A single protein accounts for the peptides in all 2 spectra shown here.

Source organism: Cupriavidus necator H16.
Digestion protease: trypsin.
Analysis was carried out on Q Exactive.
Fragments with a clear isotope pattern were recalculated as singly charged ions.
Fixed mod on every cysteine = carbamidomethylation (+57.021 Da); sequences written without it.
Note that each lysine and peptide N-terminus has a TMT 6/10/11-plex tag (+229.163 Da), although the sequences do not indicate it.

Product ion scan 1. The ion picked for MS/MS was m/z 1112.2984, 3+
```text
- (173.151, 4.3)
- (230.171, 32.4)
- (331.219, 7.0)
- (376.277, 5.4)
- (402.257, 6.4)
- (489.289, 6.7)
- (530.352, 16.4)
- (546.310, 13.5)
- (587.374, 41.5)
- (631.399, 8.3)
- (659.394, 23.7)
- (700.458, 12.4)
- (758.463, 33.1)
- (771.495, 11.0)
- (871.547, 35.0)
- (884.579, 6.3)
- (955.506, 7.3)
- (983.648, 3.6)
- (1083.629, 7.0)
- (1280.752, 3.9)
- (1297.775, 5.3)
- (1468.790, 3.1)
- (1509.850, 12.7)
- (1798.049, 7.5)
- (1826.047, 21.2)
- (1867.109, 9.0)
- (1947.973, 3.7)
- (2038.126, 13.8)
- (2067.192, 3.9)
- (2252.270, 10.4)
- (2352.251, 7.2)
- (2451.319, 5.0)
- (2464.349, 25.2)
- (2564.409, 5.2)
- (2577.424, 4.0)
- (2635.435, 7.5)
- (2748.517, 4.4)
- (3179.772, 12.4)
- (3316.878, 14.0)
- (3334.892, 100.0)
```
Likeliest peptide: TASGIVIPDNAAEKPDQGEVLAIGPGK, 99%
Explained peaks: 376.277 y_1 | 530.352 y_3 | 587.374 y_4 | 700.458 y_5 | 771.495 y_6 | 884.579 y_7 | 983.648 y_8 | 1297.775 y_11 | 1509.850 y_13 | 1867.109 y_14 | 2067.192 y_16 | 2252.270 y_18 | 2464.349 y_20 | 2577.424 y_21 | 331.219 b_1 | 402.257 b_2 | 489.289 b_3 | 546.310 b_4 | 659.394 b_5 | 758.463 b_6 | 871.547 b_7 | 1083.629 b_9 | 1468.790 b_13 | 1826.047 b_14 | 2038.126 b_16 | 2352.251 b_19 | 2451.319 b_20 | 2564.409 b_21 | 2635.435 b_22 | 2748.517 b_23 | 1280.752 y_11-NH3 | 631.399 a_5 | 1798.049 a_14 | 3334.892 precursor | 230.171 cleaved tag

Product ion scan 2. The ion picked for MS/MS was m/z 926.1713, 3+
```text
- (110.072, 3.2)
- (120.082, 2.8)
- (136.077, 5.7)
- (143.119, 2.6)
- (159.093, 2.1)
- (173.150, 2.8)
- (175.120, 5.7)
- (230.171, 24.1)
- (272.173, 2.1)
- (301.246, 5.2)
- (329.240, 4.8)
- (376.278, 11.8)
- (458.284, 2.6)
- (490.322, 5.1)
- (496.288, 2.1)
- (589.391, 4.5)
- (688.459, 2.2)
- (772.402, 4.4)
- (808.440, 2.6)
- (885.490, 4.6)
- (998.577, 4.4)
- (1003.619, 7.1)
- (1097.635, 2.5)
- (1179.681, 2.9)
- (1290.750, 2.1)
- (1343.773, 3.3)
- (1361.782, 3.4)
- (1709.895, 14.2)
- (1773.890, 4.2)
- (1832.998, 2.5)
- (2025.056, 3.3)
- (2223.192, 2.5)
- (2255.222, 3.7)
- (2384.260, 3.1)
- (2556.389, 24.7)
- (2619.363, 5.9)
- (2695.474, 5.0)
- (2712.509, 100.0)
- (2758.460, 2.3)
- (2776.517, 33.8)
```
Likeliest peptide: VEGQELLVM(ox)REEDIMAVVNK, 98%
Explained peaks: 376.278 y_1 | 490.322 y_2 | 589.391 y_3 | 688.459 y_4 | 1003.619 y_7 | 329.240 b_1 | 458.284 b_2 | 772.402 b_5 | 885.490 b_6 | 998.577 b_7 | 1097.635 b_8 | 1773.890 b_13 | 1709.895 b_13-CH4SO | 2025.056 b_16-CH4SO | 2223.192 b_18-CH4SO | 301.246 a_1 | 2776.517 precursor | 230.171 cleaved tag

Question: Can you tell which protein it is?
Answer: Co-chaperonin GroES (groES, Q0KDR8).

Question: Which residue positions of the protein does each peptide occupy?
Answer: TASGIVIPDNAAEKPDQGEVLAIGPGK (21-47), VEGQELLVMREEDIMAVVNK (77-96).

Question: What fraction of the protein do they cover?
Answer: They cover 47 of 96 residues (49%).